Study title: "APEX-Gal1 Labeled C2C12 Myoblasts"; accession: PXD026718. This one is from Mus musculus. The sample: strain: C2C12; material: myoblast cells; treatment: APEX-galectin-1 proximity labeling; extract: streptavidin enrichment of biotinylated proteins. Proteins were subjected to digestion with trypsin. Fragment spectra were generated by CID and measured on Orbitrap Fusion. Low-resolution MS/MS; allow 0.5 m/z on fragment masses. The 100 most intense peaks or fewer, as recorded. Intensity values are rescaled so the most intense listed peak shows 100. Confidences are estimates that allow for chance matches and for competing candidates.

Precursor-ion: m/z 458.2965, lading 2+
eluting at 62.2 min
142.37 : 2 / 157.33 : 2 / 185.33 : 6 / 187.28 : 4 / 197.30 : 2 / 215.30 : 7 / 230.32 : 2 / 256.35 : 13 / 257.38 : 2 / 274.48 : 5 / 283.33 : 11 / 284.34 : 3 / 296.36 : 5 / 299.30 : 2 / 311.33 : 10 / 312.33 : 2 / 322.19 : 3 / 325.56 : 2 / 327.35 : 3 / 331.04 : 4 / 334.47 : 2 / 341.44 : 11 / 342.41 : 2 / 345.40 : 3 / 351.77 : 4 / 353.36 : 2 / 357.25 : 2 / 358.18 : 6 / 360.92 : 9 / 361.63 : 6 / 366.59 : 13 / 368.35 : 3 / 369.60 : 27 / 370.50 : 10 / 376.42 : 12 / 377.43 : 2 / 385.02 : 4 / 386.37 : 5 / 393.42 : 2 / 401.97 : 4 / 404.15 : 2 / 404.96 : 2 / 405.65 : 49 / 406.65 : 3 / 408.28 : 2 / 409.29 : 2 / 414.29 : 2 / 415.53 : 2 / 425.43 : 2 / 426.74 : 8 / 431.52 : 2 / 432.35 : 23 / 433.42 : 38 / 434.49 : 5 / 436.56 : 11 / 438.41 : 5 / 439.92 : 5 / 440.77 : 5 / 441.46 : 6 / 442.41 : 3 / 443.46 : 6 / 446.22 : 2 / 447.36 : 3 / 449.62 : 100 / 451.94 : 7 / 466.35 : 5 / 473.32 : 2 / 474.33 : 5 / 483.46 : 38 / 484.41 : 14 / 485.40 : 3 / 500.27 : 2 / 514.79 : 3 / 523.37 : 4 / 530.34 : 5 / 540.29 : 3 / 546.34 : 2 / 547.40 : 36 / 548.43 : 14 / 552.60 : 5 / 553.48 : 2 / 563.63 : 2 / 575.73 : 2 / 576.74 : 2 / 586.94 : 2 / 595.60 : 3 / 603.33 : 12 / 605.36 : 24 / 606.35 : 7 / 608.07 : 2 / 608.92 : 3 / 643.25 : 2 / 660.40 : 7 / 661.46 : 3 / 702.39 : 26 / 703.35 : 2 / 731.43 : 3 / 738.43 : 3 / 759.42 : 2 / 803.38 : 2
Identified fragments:
376.42	y1
433.42	y2
547.40	y3
366.59	y5^2
185.33	b2
256.35	b3
369.60	b4
483.46	b5
540.29	b6
466.35	b5-NH3
523.37	b6-NH3
341.44	a4
449.62	precursor-H2O^2
377.43	y1+i
434.49	y2+i
484.41	b5+i
548.43	y3+i
Candidate peptides:
1. LAALNGK[+229.1629] (0.98)
Chemical formula: C38[13C]4H75N10[15N]O11
Cleavages seen: 5 of 6
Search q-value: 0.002
Order not shown by the fragments: L1-A2